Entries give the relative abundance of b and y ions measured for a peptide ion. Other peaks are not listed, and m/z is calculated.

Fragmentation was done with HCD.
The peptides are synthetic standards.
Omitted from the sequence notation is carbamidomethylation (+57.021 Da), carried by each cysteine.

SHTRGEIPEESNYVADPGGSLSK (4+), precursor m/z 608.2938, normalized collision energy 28
147.113 44 y1
225.098 20 b2
234.145 25 y2
323.182 381 y7 2+
334.659 18 b6 2+
380.695 66 y8 2+
391.201 56 b7 2+
491.282 19 y5
500.895 67 b13 3+
504.249 79 b9 2+
547.280 16 y11 2+
548.304 97 y6
568.770 193 b10 2+
612.286 148 b11 2+
645.357 864 y7
668.311 62 b6
669.308 999 b12 2+
750.839 765 b13 2+
760.384 253 y8
781.395 330 b7
800.374 128 b14 2+
831.421 662 y9
893.406 40 b16 2+
930.489 113 y10
1223.565 29 b11
1337.608 23 b12

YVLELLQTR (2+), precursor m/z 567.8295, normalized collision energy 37
175.119 119 y1
263.139 374 b2
276.167 66 y2
376.223 42 b3
404.225 141 y3
505.266 20 b4
517.309 279 y4
618.350 2 b5
630.393 519 y5
759.436 476 y6
872.520 999 y7
971.588 86 y8

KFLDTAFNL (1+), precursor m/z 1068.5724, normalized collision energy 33
246.145 178 y2
276.171 253 b2
389.255 724 b3
504.282 999 b4
605.329 372 b5
676.366 909 b6
823.435 699 b7
937.478 391 b8

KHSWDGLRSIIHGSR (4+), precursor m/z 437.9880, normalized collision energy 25
175.119 40 y1
228.619 68 y4 2+
266.161 34 b2
285.161 17 y5 2+
319.172 125 y3
365.884 339 y10 3+
431.907 69 b11 3+
456.231 68 y4
466.253 20 y12 3+
477.593 42 b12 3+
495.264 362 y13 3+
540.950 999 y14 3+
548.323 45 y10 2+
605.836 70 y11 2+
647.357 125 b11 2+
654.299 64 b5
698.876 45 y12 2+
742.392 53 y13 2+

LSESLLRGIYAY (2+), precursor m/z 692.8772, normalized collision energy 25
182.081 545 y1
201.123 169 b2
253.118 654 y2
330.166 41 b3
416.182 319 y3
417.198 110 b4
428.748 42 b8 2+
485.290 108 b9 2+
530.282 72 b5
566.822 247 b10 2+
586.287 26 y5
592.819 40 y10 2+
602.340 210 b11 2+
636.335 13 y11 2+
643.366 22 b6
742.388 197 y6
799.467 194 b7
855.472 366 y7
856.489 235 b8
968.556 140 y8
969.573 999 b9
1055.588 293 y9
1132.636 741 b10
1184.631 229 y10
1203.673 458 b11
1271.663 155 y11

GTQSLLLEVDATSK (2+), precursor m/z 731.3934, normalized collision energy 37
147.113 214 y1
159.076 233 b2
234.145 485 y2
287.135 130 b3
335.193 584 y3
374.167 189 b4
406.230 677 y4
521.257 625 y5
620.325 575 y6
749.368 637 y7
862.452 999 y8
975.536 896 y9
1088.620 240 y10
1175.652 183 y11

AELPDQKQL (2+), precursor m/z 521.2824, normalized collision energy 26
132.102 38 y1
201.087 698 b2
260.160 18 y2
314.171 213 b3
364.701 331 y6 2+
388.255 38 y3
391.706 2 b7 2+
411.224 4 b4
421.243 363 y7 2+
455.735 28 b8 2+
485.764 5 y8 2+
516.314 46 y4
526.251 4 b5
631.341 47 y5
654.309 16 b6
728.394 999 y6
782.404 25 b7
841.478 160 y7
910.463 53 b8
970.520 4 y8

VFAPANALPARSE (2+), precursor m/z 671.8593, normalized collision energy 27
148.060 6 y1
235.092 10 y2
247.144 604 b2
318.181 230 b3
336.687 2 y6 2+
391.194 20 y3
415.234 14 b4
429.227 3 y8 2+
462.231 14 y4
464.746 2 y9 2+
486.271 16 b5
513.272 999 y10 2+
548.791 430 y11 2+
554.817 3 b11 2+
559.283 543 y5
598.333 1 b12 2+
600.314 11 b6
622.325 8 y12 2+
671.351 25 b7
672.367 148 y6
743.405 66 y7
784.435 15 b8
857.448 87 y8
928.485 45 y9
1025.537 268 y10
1096.575 84 y11
1108.626 2 b11
1243.643 6 y12

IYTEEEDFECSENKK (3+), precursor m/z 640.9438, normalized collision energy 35
147.113 847 y1
275.208 264 y2
277.155 573 b2
383.182 102 y6 2+
389.251 425 y3
521.237 287 y8 2+
605.325 546 y5
643.272 185 y10 2+
707.793 464 y11 2+
765.356 999 y6
772.315 181 y12 2+
822.838 730 y13 2+
894.399 677 y7
904.370 325 y14 2+
1041.467 568 y8
1156.468 540 b9
1156.494 540 y9
1285.536 370 y10
1414.579 283 y11